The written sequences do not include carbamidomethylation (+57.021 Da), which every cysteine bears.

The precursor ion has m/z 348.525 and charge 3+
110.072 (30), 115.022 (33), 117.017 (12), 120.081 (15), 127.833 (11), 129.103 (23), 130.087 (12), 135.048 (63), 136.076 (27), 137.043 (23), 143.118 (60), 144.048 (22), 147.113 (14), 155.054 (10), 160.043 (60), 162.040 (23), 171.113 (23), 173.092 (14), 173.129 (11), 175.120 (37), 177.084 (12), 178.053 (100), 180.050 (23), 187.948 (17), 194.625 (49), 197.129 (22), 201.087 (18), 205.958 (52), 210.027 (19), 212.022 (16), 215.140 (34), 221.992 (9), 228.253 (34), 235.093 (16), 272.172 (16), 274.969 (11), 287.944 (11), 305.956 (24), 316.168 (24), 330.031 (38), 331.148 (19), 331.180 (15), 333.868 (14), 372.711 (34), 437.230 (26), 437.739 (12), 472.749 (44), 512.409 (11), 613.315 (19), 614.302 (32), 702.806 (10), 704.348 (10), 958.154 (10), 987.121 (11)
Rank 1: VAEIGADGRR, probability 0.99
Modified residues: none
Molecular formula: C42H74N16O15
Theoretical neutral mass: 1042.5520 Da
Backbone bonds with an ion: 6 of 9
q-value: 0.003
Fragment matches:
| m/z | ion |
|---|---|
| 143.12 | a2+ |
| 171.11 | b2+ |
| 175.12 | y1+ |
| 194.63 | y3++ |
| 316.17 | y6++ |
| 372.71 | y7++ |
| 437.23 | y8++ |
| 472.75 | y9++ |
| 613.32 | y6-H2O+ |
| 614.30 | y6-NH3+ |

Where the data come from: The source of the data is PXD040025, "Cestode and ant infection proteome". The biological source of the sample is Temnothorax nylanderi. The study asks how the cestode Anomotaenia brevis changes its ant intermediate host Temnothorax nylanderi, which lives longer and changes behaviour and colour when infected. Haemolymph proteomes of infected ants and uninfected ants were compared to find parasite-secreted proteins and shifts in host proteins. The sample was digested using trypsin. Data were collected with HCD fragmentation on Q Exactive HF.